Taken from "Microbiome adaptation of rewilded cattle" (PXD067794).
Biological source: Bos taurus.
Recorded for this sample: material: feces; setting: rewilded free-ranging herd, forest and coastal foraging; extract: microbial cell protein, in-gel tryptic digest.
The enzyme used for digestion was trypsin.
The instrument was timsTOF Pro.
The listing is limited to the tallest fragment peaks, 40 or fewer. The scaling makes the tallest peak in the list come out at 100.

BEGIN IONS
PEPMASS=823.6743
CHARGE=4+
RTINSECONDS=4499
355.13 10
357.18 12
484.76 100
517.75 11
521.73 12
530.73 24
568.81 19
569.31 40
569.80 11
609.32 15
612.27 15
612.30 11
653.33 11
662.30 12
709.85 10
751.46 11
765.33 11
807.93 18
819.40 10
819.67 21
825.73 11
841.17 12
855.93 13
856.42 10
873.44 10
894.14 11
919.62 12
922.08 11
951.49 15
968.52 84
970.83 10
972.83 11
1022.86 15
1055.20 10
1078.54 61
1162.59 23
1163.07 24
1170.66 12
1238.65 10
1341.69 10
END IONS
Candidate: none found